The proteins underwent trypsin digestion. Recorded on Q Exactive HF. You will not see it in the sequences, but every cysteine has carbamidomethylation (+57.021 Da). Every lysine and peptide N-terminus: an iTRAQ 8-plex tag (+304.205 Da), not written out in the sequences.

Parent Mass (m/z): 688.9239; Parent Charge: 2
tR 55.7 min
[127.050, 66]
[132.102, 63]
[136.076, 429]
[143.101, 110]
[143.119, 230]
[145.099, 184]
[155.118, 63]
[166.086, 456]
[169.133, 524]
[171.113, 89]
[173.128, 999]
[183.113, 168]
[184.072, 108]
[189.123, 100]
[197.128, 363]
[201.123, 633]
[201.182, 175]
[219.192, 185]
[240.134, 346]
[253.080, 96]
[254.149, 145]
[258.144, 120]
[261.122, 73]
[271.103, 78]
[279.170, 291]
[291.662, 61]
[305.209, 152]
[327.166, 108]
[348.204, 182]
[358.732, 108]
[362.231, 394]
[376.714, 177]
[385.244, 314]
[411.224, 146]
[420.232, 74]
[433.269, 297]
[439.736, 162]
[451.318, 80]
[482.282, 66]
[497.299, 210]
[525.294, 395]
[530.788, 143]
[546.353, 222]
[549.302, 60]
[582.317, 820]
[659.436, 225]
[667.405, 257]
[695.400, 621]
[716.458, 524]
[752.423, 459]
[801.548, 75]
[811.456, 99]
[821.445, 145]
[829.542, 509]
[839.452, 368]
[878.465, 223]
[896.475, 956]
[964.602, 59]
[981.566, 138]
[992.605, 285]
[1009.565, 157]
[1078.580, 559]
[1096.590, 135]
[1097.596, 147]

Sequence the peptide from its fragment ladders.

The precursor sits at m/z 688.9239 with charge 2+, so the neutral mass is 1375.833 Da.

The y-ion series, read from the C-terminus, with a start of 19.018 (water plus a proton):
y1 132.102: +113.084 = L/I
y2 189.123: +57.021 = G
y4 385.244: +196.121 = a gap that may be P + V (this step gives no order)
MH+ - last y ion: 991.60 = an unresolved gap

The b-ion series, read from the N-terminus, with a start of 1.007 (one proton):
b1 433.269: +432.262 = Q with the terminal +304.21
b2 546.353: +113.084 = L/I
b3 659.436: +113.083 = L/I
b4 716.458: +57.022 = G
b5 829.542: +113.084 = L/I
b6 992.605: +163.063 = Y

The steps fix QLLGLY[gap 196.121]GL, where a mass stands for residues that they leave open. L is written for L/I.

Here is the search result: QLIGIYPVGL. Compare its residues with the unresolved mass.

196.121: PV, 196.121 by calculation
Calculated mass 1375.838 Da; observed 1375.833 Da.

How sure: secure, 99%
What each peak is: y1 = 132.102 | y2 = 189.123 | y4 = 385.244 | b1 = 433.269 | b2 = 546.353 | b3 = 659.436 | b4 = 716.458 | b5 = 829.542 | b6 = 992.605 | y2-H2O = 171.113 | a5 = 801.548 | Y immonium = 136.076 | whole tag = 305.209